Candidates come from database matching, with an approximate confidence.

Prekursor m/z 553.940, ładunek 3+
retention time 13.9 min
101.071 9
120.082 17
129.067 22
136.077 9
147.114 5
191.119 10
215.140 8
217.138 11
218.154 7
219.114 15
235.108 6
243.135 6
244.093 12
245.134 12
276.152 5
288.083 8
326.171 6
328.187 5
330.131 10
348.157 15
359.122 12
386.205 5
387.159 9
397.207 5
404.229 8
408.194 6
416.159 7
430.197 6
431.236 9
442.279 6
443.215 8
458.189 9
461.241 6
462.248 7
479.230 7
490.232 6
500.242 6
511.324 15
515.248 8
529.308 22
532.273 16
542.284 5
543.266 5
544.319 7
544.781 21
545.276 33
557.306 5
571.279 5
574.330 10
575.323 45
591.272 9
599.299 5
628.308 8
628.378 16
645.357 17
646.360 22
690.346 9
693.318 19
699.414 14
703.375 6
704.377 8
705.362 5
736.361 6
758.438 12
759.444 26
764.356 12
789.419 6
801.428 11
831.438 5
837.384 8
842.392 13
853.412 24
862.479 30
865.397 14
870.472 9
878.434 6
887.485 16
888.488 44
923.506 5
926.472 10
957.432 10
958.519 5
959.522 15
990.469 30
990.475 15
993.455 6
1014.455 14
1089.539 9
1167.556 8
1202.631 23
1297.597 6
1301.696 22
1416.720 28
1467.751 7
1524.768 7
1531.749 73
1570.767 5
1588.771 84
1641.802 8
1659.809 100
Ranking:
#1 AGDDVLVHYDPM[Oxidation]IAK (98%)
Modifications: oxidation on M12
Theoretical neutral mass: 1658.7974 Da
Matched intensity: 48%
Cleavages seen: 12 of 14
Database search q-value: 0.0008
Species: Trypanosoma brucei
Order not shown by the fragments: P11-I13
Peak identities: 147.11 [y1 +K] | 218.15 [y2 +A] | 575.32 [y5 +PM[Oxidation]I] | 690.35 [y6 +D] | 853.41 [y7 +Y] | 990.47 [y8 +H] | 1089.54 [y9 +V] | 545.28 [y9++] | 1202.63 [y10 +L] | 1301.70 [y11 +V] | 1416.72 [y12 +D] | 1531.75 [y13 +D] | 1588.77 [y14 +G] | 129.07 [b2 +AG] | 244.09 [b3 +D] | 359.12 [b4 +D] | 458.19 [b5 +V] | 571.28 [b6 +L] | 461.24 [y4-NH3] | 511.32 [y5-CH4SO] | 789.42 [y7-CH4SO] | 926.47 [y8-CH4SO] | 1467.75 [y13-CH4SO] | 1524.77 [y14-CH4SO] | 1570.77 [y14-H2O] | 101.07 [a2] | 430.20 [a5] | 1659.81 [p] | 288.08 [internal GDD] | 328.19 [internal DVL] | 330.13 [internal DDV] | 416.16 [internal HYD] | 443.22 [internal DDVL] | 136.08 [Y immonium]
Probable second peptide in the scan: FAELLEQQK (2+, m/z 553.30): 219.11 [b2] | 348.16 [b3] | 532.27 [y4] | 645.36 [y5] | 758.44 [y6] | 887.49 [y7] | 958.52 [y8]

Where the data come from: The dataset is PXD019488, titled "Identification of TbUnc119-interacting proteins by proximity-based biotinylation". Biological source: Trypanosoma brucei. Protease: trypsin. The instrument used was TripleTOF 5600.